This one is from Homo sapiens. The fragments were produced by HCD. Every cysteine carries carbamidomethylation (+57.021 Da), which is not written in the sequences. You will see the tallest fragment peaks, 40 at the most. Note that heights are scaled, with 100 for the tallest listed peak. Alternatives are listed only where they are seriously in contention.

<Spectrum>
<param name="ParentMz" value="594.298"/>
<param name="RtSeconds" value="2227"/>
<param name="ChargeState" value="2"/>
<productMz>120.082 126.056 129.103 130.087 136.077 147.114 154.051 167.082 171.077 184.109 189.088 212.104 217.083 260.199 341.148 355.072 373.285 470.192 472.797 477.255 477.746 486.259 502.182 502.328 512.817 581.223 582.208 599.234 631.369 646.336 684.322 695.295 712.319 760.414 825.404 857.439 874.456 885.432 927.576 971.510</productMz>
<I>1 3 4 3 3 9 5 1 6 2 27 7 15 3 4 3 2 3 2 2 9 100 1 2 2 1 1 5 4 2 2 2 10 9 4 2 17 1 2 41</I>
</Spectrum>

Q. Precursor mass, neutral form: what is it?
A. (m/z − 1.00728) × 2 = 1186.581 Da.

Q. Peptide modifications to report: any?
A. None.

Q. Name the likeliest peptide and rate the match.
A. SEPNEEELIK [firm, 99%]

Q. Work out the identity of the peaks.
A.
m/z 147.11: y1
m/z 260.20: y2
m/z 373.29: y3
m/z 502.33: y4
m/z 631.37: y5
m/z 760.41: y6
m/z 874.46: y7
m/z 971.51: y8
m/z 486.26: y8^2+
m/z 217.08: b2
m/z 129.10: y1-18
m/z 130.09: y1-17
m/z 857.44: y7-17
m/z 477.26: y8-18^2+
m/z 477.75: y8-17^2+
m/z 189.09: a2
m/z 184.11: PN-28 internal
m/z 212.10: PN internal
m/z 341.15: EPN internal
m/z 470.19: EPNE internal
m/z 502.18: NEEE internal
m/z 599.23: PNEEE internal
m/z 712.32: PNEEEL internal